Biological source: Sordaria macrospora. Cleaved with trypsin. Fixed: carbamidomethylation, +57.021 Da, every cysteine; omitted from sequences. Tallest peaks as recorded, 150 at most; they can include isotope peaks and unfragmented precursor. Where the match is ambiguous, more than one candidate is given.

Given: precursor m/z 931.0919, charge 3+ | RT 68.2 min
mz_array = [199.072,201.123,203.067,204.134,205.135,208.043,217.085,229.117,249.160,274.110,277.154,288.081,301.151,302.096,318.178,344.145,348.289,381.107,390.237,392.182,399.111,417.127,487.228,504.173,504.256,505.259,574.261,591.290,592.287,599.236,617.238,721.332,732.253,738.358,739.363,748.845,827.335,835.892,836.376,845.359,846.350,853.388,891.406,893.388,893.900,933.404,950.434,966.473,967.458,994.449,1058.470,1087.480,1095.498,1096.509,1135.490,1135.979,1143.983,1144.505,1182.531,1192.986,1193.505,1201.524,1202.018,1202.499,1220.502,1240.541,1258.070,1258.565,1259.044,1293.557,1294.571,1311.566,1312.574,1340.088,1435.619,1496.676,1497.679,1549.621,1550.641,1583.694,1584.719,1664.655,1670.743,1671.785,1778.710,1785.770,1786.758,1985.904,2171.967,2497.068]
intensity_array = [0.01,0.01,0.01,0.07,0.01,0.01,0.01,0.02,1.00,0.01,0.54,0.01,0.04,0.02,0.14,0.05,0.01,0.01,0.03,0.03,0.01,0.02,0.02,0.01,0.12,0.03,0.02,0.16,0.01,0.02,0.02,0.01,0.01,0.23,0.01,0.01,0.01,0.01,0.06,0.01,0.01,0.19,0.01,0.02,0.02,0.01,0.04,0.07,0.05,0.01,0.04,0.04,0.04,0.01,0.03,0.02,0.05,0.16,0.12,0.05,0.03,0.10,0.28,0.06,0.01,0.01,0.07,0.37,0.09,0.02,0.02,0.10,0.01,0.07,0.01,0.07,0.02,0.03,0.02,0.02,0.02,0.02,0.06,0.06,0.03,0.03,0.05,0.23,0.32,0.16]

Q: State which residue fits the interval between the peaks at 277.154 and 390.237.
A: For a gap of 113.083, the match is leucine or isoleucine (L/I), with residue mass 113.084.

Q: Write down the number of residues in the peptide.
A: Residues: 25.

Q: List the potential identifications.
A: LYLDDGESLDSSGKESEIDFSWNGK, probability 0.99

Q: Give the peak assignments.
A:
201.12 → int(SL)
203.07 → int(DS)
204.13 → y2
205.14 → y2+i
229.12 → int(LD)
249.16 → a2
277.15 → b2
288.08 → int(DDG)
301.15 → y3-NH3
302.10 → int(DGE)
318.18 → y3
344.15 → int(LDD)
390.24 → b3
392.18 → int(YLD)
417.13 → int(DDGE)
487.23 → y4-NH3
504.26 → y4
505.26 → y4+i
574.26 → y5-NH3
591.29 → y5
592.29 → y5+i
721.33 → y6-NH3
738.36 → y6
739.36 → y6+i
748.85 → y13²⁺
835.89 → y15²⁺
853.39 → y7
893.39 → b8
966.47 → y8
1095.50 → y9
1096.51 → y9+i
1135.49 → b21-H2O²⁺
1143.98 → y21²⁺
1144.51 → b21²⁺
1182.53 → y10
1192.99 → y22-NH3²⁺
1201.52 → y22²⁺
1258.07 → y23²⁺
1293.56 → y11-H2O
1294.57 → y11-H2O+i
1311.57 → y11
1312.57 → y11+i
1496.68 → y13
1497.68 → y13+i
1670.74 → y15
1785.77 → y16
1985.90 → y18
2171.97 → y20
2497.07 → y23-H2O

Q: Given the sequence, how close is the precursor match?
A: Error +1.1 ppm vs. calculated m/z 931.0909.